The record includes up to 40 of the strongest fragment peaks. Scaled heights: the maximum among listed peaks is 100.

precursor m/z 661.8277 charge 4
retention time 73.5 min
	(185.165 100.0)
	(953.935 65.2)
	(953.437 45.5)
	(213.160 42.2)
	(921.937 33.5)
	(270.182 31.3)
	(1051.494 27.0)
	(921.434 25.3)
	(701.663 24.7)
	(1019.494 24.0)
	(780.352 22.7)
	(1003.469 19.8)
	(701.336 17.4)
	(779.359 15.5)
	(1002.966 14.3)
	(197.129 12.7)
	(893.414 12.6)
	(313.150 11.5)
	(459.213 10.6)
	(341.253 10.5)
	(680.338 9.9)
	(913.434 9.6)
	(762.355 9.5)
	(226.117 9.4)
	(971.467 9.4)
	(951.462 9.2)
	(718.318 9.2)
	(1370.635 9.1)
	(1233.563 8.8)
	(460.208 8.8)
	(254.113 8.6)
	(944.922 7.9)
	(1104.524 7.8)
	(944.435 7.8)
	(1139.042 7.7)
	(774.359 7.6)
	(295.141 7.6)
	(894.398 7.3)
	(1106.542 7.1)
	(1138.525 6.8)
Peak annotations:
| m/z | ion |
|---|---|
| 762.355 | y6 |
| 774.359 | y12++ |
| 953.437 | y16++ |
| 1002.966 | y17++ |
| 1051.494 | y18++ |
| 701.336 | y18+++ |
| 1138.525 | y20++ |
| 213.160 | b2 |
| 270.182 | b3 |
| 1003.469 | y8-H2O |
| 1104.524 | y9-CH4SO |
| 1233.563 | y10-CH4SO |
| 1370.635 | y11-CH4SO |
| 921.434 | y16-CH4SO++ |
| 944.435 | y16-H2O++ |
| 944.922 | y16-NH3++ |
| 1019.494 | y18-CH4SO++ |
| 185.165 | a2 |
| 197.129 | internal PV |
| 921.937 | y16-CH4SO++ iso1 |
| 953.935 | y16++ iso1 |
Hits:
1. LVGVSSPVGTAELHEM[+15.9949]KMENNVMR (45%)
2. LVGVSSPVGTAELHEMKM[+15.9949]ENNVMR (45%)
Protein's organism: Cupriavidus metallidurans

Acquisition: The sample was sourced from Cupriavidus metallidurans CH34. Conditions of this sample: medium: Tris-buffered mineral salt medium with sodium gluconate. Proteins were digested with trypsin. Spectra were acquired by HCD fragmentation; the instrument was Orbitrap Exploris 480.